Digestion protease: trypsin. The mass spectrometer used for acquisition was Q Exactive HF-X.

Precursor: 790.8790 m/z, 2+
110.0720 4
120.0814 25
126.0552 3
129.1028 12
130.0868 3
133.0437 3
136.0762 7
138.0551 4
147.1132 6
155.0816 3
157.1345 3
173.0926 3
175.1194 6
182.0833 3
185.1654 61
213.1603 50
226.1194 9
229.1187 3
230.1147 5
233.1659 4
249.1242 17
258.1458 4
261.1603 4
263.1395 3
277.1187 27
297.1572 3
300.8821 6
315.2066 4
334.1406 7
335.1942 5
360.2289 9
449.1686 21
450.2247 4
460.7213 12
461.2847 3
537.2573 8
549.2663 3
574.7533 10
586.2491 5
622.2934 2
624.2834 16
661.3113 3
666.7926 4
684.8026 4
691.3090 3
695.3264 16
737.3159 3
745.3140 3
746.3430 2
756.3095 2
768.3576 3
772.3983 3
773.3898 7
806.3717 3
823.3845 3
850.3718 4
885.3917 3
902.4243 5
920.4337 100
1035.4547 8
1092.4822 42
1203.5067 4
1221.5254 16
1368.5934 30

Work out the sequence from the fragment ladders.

The precursor at m/z 790.8790, charge 2+, has a neutral mass of 1579.743 Da.

y series, read from the C-terminus, starting from water plus a proton (19.018):
y1 147.1132: +128.0954 = K
y3 335.1942: +188.0810 = tentatively G + M, or S + T, order unknown
y4 450.2247: +115.0305 = a mass that would fit D
y5 537.2573: +87.0326 = S
y6 624.2834: +87.0261 = S
y7 695.3264: +71.0430 = A
y8 823.3845: +128.0581 = Q
y9 920.4337: +97.0492 = P
y10 1035.4547: +115.0210 = D
y11 1092.4822: +57.0275 = G
y12 1221.5254: +129.0432 = E
y13 1368.5934: +147.0680 = F
Gap between the last y ion and the whole peptide (MH+): 212.16 = tentatively L/I + V, order unknown

b fragments, read from the N-terminus, starting with one proton (1.007):
b2 213.1603: +212.1530 = tentatively L/I + V, order unknown
b3 360.2289: +147.0686 = F
b(n) 661.3113: +301.0824 = a gap of unknown composition

Reading, N- to C-terminus: [gap 212.1530]FEGDPQASS[gap 115.0305][gap 188.0810]K (unresolved stretches are given as masses).

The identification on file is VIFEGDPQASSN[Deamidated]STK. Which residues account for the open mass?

- VI: calculated 212.152, observed 212.1530
- N[Deamidated]: calculated 115.027, observed 115.0305
- ST: calculated 188.080, observed 188.0810
Calculated mass 1579.737 Da; observed 1579.743 Da.

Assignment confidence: 99%
Fragment matches:
y9: 920.4337
a2: 185.1654
b2: 213.1603
y11: 1092.4822
y13: 1368.5934
internal FE: 277.1187
immonium F: 120.0814
internal FEGD: 449.1686
internal FE-CO: 249.1242
y7: 695.3264
y6: 624.2834
y12: 1221.5254
y9^2: 460.7213
y1-H2O: 129.1028
internal PQ: 226.1194
b3: 360.2289
y5: 537.2573
y10: 1035.4547
internal FEG: 334.1406
y1: 147.1132
y9-H2O: 902.4243
internal PQASSN[Deamidated]: 586.2491
y3: 335.1942
y13^2: 684.8026
internal IF-CO: 233.1659
internal IF: 261.1603
y12-H2O: 1203.5067
y4: 450.2247
y1-NH3: 130.0868
internal PQA: 297.1572
y8: 823.3845
b6: 661.3113